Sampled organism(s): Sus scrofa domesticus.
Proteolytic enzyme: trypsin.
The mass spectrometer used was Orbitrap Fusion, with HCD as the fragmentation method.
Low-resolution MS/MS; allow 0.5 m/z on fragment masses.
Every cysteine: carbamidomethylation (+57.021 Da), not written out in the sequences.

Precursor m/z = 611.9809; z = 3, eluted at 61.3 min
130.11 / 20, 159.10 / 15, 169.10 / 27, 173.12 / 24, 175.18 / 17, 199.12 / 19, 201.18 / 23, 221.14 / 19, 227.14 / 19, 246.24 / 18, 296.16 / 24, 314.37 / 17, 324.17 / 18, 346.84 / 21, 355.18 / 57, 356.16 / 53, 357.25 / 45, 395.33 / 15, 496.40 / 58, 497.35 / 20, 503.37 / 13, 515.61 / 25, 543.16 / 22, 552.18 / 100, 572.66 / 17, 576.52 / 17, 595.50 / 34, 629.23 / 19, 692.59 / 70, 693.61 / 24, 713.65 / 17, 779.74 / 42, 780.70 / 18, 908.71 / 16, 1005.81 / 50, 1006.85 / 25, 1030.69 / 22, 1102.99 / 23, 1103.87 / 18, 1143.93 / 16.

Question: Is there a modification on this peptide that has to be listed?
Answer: No.

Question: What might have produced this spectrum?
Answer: VTIMWTPPESPVTGYR - 99%

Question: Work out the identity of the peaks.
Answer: 159.10 imm(W); 175.18 y1; 201.18 b2; 314.37 b3; 346.84 y6(2+); 395.33 y3; 496.40 y4; 497.35 y4 13C; 503.37 y9(2+); 543.16 y10-18(2+); 552.18 y10(2+); 595.50 y5; 692.59 y6; 693.61 y6 13C; 779.74 y7; 780.70 y7 13C; 908.71 y8; 1005.81 y9; 1006.85 y9 13C; 1102.99 y10; 1103.87 y10 13C

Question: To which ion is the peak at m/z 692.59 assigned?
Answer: That peak, m/z 692.59, is y6: the last 6 residues (PVTGYR), charge 1+.

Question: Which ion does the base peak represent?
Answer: That's y10(2+) at m/z 552.18, in other words the last 10 residues (PPESPVTGYR), charge 2+.